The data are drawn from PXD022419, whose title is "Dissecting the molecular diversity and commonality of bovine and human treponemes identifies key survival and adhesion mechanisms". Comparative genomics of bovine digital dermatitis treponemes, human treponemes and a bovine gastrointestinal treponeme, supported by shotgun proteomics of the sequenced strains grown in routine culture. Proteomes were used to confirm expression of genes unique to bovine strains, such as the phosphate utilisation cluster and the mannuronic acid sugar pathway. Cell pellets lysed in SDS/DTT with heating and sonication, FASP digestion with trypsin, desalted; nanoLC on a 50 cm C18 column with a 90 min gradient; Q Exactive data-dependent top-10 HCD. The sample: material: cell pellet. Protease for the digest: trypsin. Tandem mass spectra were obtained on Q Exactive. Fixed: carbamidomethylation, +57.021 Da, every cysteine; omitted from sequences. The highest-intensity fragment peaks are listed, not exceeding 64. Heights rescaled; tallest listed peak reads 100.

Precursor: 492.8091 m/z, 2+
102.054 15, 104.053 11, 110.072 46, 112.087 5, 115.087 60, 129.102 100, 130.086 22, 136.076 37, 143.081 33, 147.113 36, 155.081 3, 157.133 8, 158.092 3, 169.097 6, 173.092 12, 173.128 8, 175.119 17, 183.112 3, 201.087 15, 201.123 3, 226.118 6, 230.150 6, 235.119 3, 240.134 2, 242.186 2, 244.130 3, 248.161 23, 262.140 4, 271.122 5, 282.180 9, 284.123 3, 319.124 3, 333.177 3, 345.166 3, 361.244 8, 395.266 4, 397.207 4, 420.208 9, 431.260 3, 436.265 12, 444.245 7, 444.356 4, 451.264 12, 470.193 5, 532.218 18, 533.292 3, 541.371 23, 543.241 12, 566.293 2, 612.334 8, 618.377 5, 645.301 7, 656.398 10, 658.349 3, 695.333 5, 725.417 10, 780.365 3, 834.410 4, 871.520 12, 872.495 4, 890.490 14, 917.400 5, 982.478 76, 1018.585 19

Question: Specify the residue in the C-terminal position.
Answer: Lysine, i.e. K.

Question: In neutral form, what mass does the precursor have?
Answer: From (m/z − 1.00728) × 2 we get 983.604 Da.

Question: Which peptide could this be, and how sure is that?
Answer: ISKDPALIK, probability 0.99

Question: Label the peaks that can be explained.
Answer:
y1-18: 129.102
y1-17: 130.086
y1: 147.113
a2: 173.128
b2-18: 183.112
b2: 201.123
y2-18: 242.186
y8^2: 436.265
b4: 444.245
y5: 541.371
b6: 612.334
y6: 656.398
b7: 725.417
y8: 871.520
Probable second peptide in the scan: MREDLYR (2+, m/z 491.74): y1 175.119, y3 451.264, b4 532.218, y4 566.293, b5 645.301, y5 695.333